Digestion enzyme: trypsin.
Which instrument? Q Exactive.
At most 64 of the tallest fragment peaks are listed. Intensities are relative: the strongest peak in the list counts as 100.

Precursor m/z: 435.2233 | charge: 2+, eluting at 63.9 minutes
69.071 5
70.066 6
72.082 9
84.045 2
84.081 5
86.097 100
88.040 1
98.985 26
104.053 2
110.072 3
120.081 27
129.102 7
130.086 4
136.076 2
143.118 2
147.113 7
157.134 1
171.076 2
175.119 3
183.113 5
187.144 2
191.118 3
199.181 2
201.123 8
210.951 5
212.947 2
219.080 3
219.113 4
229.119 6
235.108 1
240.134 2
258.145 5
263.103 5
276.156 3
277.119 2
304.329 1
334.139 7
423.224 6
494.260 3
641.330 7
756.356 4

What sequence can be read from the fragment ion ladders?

The neutral mass of the precursor (m/z 435.2233, 2+) is 868.432 Da.

y series, read from the C-terminus, starting from water plus a proton (19.018):
y1 147.113: +128.095 = K
y2 276.156: +129.043 = E
y3 423.224: +147.068 = F
y4 494.260: +71.036 = A
y5 641.330: +147.070 = F
y6 756.356: +115.026 = D
MH+ - last y ion: 113.08 = L/I

The peptide assignment is IDFAFEK, for which the calculated mass is 868.433 Da. Telling L from I takes more than these masses.

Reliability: 98%
Ion assignments: 84.045 = immonium E-H2O | 84.081 = immonium K-NH3 | 86.097 = immonium L/I | 88.040 = immonium D | 120.081 = immonium F | 129.102 = y1-H2O | 130.086 = y1-NH3 | 147.113 = y1 | 191.118 = int. FA-CO | 201.123 = a2 | 219.113 = int. FA | 229.119 = b2 | 235.108 = int. DF-CO | 258.145 = y2-H2O | 263.103 = int. DF | 276.156 = y2 | 277.119 = int. FE | 334.139 = int. DFA | 423.224 = y3 | 494.260 = y4 | 641.330 = y5 | 756.356 = y6